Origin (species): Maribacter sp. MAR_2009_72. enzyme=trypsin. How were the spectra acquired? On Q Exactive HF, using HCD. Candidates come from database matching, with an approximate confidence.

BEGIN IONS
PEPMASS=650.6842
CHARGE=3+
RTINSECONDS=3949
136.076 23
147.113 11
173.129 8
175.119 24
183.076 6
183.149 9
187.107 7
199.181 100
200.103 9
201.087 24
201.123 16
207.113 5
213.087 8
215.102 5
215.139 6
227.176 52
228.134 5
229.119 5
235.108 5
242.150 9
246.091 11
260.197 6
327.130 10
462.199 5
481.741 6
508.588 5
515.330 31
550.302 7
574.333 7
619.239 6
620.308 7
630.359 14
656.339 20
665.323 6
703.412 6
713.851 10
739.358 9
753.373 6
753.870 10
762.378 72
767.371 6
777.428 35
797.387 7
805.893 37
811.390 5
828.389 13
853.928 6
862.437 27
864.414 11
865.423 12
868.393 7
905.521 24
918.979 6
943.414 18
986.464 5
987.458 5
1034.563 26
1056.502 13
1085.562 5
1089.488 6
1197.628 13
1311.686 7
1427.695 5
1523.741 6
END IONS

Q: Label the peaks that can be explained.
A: 136.076 immonium Y, 173.129 int. LS-28, 175.119 y1, 199.181 a2, 201.123 int. LS, 213.087 int. PD, 227.176 b2, 228.134 int. LN, 229.119 int. DL, 327.130 int. PDN, 515.330 y4, 619.239 int. PDNYE, 630.359 y5, 656.339 y10(2+), 713.851 y11(2+), 753.373 y12-18(2+), 753.870 y12-17(2+), 762.378 y12(2+), 777.428 y6, 797.387 y13-17(2+), 805.893 y13(2+), 853.928 y14-17(2+), 862.437 y14(2+), 905.521 y7, 918.979 y15(2+), 1034.563 y8, 1197.628 y9, 1523.741 y12

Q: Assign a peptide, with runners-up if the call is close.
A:
1. LLLSPDNYEKFDLNIR, secure, 99%

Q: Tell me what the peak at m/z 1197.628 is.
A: The signal at m/z 1197.628 corresponds to y9, namely the last 9 residues (YEKFDLNIR), charge 1+.

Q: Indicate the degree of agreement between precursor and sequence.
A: The error is +2.5 ppm relative to the theoretical m/z of 650.6826.